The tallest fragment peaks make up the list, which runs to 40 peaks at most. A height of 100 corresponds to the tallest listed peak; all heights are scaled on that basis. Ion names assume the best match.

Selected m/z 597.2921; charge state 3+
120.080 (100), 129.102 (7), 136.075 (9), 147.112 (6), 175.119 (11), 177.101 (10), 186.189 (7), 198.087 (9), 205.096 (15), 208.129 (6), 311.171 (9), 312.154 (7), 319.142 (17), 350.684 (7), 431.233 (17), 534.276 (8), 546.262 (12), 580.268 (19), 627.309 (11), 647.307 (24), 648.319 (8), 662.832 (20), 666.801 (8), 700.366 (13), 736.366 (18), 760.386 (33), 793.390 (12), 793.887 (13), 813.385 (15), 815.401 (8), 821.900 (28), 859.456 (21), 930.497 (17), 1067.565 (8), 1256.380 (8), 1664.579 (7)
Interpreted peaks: {"175.12": "y1", "431.23": "y4", "546.26": "y5", "647.31": "y6", "760.39": "y7", "859.46": "y8", "930.50": "y9", "1067.57": "y10", "534.28": "y10^2", "627.31": "y12^2", "662.83": "y13^2", "736.37": "y14^2", "793.39": "y15^2", "821.90": "y16^2", "205.10": "b2", "319.14": "b3", "813.39": "y16-NH3^2", "177.10": "a2", "120.08": "imm F", "793.89": "y15^2 iso1"}
Leading candidate: FGNFAGEHAVITDGAQR (confident)
Theoretical neutral mass: 1788.8543 Da | Bonds covered: 13 of 16 | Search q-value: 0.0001 | Protein match: Lysine-specific histone demethylase 1B homolog (amx-1, Q21988) | Organism: Caenorhabditis elegans | Neutral mass: 1788.854 Da | Stretches of unproven order: G6-E7, G14-Q16

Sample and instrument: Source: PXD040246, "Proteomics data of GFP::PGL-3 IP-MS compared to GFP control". The sample was obtained from Caenorhabditis elegans. Experimental condition: material: embryos; treatment: heat stress (26 °C); extract: GFP-Trap immunoprecipitation. The digestion used trypsin. Spectra were recorded on Orbitrap Exploris 480 using HCD fragmentation.